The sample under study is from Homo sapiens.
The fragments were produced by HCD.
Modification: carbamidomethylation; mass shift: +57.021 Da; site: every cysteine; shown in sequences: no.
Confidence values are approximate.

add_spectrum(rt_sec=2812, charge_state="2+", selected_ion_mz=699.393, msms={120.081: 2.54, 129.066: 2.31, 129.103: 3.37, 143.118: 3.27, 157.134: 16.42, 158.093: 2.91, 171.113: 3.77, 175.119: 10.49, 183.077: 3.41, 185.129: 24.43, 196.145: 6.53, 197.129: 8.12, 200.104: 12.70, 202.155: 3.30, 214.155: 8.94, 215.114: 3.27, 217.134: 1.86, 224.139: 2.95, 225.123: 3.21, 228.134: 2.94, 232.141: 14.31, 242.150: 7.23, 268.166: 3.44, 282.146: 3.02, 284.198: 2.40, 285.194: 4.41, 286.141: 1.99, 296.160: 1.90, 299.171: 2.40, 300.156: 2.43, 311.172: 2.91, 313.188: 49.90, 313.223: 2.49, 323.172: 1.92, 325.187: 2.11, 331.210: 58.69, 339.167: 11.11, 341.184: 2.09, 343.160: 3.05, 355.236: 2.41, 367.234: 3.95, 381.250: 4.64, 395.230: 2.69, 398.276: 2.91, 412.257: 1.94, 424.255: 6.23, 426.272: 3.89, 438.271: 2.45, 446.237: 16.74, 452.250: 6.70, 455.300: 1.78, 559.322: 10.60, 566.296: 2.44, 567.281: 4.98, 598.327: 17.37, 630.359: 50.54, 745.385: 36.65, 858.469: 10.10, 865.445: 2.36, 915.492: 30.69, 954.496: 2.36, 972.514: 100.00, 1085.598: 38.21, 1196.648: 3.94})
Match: LAQLGGLDALDVGR
Certainty: 0.99
Elemental formula: C60H104N18O20 | Theoretical neutral mass: 1396.7674 Da | Intensity explained: 83% | Cleavages seen: 12 of 13 | Protein match: ADP-ribosylhydrolase ARH1 (ADPRH, P54922) | Location: 37-50 | Observed mass: 1396.771 Da | Order not shown by the fragments: L1-A2
Peak labels: internal-LG-CO 143.118, a2 157.134, y1-NH3 158.093, internal-LG 171.113, y1 175.119, b2 185.129, internal-AQ 200.104, internal-QL-CO 214.155, y2-NH3 215.114, internal-LGG 228.134, y2 232.141, internal-QL 242.150, a3 285.194, internal-GLD 286.141, b3-NH3 296.160, internal-QLG 299.171, internal-LDA 300.156, b3 313.188, y3 331.210, internal-GGLD 343.160, a4 398.276, b4 426.272, y4 446.237, y5 559.322, y12-H2O²⁺ 598.327, y6 630.359, y7 745.385, y8 858.469, y9 915.492, y10-H2O 954.496, y10 972.514, y11 1085.598